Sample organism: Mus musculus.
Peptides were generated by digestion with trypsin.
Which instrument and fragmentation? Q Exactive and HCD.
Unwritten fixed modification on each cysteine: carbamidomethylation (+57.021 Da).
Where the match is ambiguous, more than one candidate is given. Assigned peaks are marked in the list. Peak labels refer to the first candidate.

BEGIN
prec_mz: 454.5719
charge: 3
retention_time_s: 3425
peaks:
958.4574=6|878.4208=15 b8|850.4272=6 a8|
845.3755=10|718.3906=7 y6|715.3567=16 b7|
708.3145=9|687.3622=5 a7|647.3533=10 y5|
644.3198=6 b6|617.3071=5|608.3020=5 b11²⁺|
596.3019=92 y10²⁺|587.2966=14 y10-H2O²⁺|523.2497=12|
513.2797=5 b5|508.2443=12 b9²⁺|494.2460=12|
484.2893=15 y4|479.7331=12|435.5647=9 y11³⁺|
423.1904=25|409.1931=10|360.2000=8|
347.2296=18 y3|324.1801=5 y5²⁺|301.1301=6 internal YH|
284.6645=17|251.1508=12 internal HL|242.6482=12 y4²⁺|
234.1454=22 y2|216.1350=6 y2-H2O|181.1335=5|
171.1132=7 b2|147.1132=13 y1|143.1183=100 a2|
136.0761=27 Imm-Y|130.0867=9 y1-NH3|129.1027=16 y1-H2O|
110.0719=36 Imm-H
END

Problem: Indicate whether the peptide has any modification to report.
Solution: The answer is no.

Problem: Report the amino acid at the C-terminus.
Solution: K, lysine.

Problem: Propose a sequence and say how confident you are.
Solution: GIGREMAYHLSK [high]